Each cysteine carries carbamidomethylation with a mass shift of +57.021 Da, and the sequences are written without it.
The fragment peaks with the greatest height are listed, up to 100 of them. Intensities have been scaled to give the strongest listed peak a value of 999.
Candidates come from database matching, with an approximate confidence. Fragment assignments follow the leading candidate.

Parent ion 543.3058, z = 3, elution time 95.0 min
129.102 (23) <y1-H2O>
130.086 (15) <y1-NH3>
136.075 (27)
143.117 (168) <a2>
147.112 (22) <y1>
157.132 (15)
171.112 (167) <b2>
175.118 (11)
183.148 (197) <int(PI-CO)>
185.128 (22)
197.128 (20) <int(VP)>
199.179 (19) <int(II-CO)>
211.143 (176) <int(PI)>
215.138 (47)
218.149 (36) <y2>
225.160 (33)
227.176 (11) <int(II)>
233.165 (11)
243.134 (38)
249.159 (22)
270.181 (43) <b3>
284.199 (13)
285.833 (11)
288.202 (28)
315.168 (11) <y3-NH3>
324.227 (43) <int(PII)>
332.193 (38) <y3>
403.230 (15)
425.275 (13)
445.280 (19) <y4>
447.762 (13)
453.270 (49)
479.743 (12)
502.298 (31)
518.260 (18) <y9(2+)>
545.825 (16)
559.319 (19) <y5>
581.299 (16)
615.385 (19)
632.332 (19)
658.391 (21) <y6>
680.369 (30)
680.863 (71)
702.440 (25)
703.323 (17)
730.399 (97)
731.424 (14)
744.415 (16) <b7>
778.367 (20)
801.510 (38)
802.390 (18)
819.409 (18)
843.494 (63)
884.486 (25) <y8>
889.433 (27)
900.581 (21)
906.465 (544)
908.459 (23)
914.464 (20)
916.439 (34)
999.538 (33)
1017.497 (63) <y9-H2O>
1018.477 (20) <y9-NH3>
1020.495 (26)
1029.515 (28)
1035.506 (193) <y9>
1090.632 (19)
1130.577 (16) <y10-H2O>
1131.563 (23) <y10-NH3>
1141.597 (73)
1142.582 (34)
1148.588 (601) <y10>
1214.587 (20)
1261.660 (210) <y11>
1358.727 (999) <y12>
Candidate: GLVPIIEPEVNINAK, carrying a sodium ion in place of a proton (+21.982 Da) at an undetermined site (probable, 90%)
Taxon: Staphylococcus aureus

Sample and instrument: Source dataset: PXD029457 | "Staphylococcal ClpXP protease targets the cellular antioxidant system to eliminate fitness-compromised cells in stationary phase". The sample comes from Staphylococcus aureus. Digestion of the proteins employed trypsin. Instrument: Orbitrap Fusion Lumos.